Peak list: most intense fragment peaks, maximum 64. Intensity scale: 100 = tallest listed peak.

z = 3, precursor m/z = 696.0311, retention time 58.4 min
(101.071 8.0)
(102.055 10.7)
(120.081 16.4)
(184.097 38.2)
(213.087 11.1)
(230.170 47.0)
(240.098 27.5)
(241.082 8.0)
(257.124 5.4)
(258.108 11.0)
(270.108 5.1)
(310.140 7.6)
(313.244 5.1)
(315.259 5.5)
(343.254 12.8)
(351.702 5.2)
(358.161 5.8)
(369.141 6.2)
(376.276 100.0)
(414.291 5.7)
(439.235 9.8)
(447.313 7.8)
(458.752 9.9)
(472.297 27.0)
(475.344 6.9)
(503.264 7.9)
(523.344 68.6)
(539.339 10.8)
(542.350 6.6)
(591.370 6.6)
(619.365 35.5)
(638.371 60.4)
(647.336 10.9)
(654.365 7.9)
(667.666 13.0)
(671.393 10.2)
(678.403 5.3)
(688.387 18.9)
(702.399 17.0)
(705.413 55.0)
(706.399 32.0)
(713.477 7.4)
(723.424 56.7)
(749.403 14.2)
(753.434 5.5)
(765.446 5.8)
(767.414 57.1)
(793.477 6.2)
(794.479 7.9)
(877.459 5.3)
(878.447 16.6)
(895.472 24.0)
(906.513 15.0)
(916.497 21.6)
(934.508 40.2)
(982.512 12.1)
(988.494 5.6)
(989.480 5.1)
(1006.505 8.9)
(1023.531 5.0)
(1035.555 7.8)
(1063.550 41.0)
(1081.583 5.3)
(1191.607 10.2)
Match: (+229.16)-IEFSK(+100.02)EQQEDFK(+229.16) (prob. 0.90)
Chemical formula: C88[13C]8H146N18[15N]2O31
Bond coverage: 11 of 11
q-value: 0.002
From protein: Myosin light chain 1/3, skeletal muscle isoform (Myl1, P05977)
Location: 39-50
Protein's organism: Mus musculus
Observed mass: 2085.071 Da
Residues whose order the peaks leave open: none
Fragment assignments: 376.28 = y1; 523.34 = y2; 638.37 = y3; 767.41 = y4; 230.17 = cleaved tag; 1063.55 = b6; 934.51 = b5; 619.37 = b3; 706.40 = b4; 240.10 = internal EQ-H2O; 472.30 = b2; 895.47 = y5; 916.50 = b5-H2O; 688.39 = b4-H2O; 878.45 = y5-NH3; 120.08 = immonium F; 906.51 = a5; 749.40 = y4-H2O; 343.25 = b1; 258.11 = internal EQ; 102.06 = immonium E; 1191.61 = b7; 458.75 = b5-H2O++; 439.24 = y5-H2O++; 1006.51 = y6-NH3; 101.07 = immonium Q; 503.26 = y6-H2O++; 1035.56 = a6; 591.37 = a3; 358.16 = internal K(+100.02)E; 315.26 = a1; 257.12 = internal QQ; 877.46 = y5-H2O; 678.40 = a4; 1023.53 = y6

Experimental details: Source species: Mus musculus. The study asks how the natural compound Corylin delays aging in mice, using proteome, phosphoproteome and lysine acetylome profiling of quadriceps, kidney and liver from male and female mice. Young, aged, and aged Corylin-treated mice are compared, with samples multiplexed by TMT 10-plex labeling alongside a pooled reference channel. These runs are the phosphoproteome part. Proteins were digested with trypsin. Note that the instrument was Orbitrap Fusion Lumos.